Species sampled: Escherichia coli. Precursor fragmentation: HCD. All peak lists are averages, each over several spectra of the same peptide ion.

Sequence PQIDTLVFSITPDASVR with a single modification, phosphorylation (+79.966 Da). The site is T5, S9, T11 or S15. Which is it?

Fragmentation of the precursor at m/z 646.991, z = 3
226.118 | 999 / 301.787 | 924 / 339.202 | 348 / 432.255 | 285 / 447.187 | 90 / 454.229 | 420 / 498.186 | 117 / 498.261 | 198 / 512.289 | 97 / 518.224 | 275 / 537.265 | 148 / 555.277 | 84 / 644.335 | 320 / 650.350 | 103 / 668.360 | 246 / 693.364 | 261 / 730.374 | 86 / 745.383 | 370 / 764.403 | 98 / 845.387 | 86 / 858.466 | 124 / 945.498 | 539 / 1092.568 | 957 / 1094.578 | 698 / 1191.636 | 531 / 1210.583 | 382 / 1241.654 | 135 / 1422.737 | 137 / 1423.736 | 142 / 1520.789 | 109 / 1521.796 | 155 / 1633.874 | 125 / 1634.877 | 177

Putting the modification on T5 matches y(9) at 945.498, y(10) at 1092.568 and y(11) at 1191.636; putting it on S9 does not. For y(9) at 945.498, y(10) at 1092.568 and y(11) at 1191.636, T5 gives a match and placement on T11 gives none. The ion evidence from y(9) at 945.498, y(10) at 1092.568 and y(11) at 1191.636 matches a modified T5 and not a modification on S15. The site of modification is T5; the peptide is PQIDT(ph)LVFSITPDASVR.

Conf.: good, 90%
Competing matches: PQIDTLVFS(ph)ITPDASVR, speculative, 10%
Annotated peaks, taking the likeliest candidate:
226.118 → b(2)
339.202 → b(3)
432.255 → y(4)
454.229 → b(4)
537.265 → b(5)-H3PO4
644.335 → y(6)
650.350 → b(6)-H3PO4
745.383 → y(7)
858.466 → y(8)
945.498 → y(9)
1092.568 → y(10)
1191.636 → y(11)